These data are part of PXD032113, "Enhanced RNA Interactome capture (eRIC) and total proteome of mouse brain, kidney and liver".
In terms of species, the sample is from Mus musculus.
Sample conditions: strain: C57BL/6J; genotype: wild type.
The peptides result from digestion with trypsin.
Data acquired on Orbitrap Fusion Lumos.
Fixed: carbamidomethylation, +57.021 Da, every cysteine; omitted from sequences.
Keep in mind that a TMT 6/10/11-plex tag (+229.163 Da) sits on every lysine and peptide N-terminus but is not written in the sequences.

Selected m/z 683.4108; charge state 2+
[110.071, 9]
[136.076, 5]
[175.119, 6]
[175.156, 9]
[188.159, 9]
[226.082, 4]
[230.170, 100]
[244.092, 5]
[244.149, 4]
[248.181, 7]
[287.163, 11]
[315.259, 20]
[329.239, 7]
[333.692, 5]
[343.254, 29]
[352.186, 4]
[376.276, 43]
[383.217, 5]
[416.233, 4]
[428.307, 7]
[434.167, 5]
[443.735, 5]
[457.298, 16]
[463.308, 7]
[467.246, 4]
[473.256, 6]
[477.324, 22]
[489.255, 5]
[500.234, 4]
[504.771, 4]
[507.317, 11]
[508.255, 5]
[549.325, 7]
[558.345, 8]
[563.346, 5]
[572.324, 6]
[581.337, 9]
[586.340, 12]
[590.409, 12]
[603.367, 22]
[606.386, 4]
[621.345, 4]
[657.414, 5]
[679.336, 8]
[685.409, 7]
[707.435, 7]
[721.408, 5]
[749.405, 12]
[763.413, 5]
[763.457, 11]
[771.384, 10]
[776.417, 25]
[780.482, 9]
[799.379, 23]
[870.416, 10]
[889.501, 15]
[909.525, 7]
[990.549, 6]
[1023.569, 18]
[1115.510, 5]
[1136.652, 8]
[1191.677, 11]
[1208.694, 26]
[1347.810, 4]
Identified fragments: y1 at 376.276; y2 at 477.324; y3 at 590.409; y4 at 780.482; y5 at 909.525; y6 at 1023.569; b1 at 343.254; b2 at 457.298; b3 at 586.340; b4 at 776.417; b5 at 889.501; b6 at 990.549; y4-NH3 at 763.457; a1 at 315.259; a3 at 558.345; NEW[Trp->Kynurenin] internal at 434.167; whole tag at 230.170
Suggested sequence: INEW[Trp->Kynurenin]LTK (0.90)
Modifications: oxidation to kynurenine on W4 | Chemical formula: C57[13C]8H106N12[15N]2O17 | Explained intensity: 50% | Backbone bonds with an ion: 6 of 6 | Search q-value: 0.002 | Taxon: Mus musculus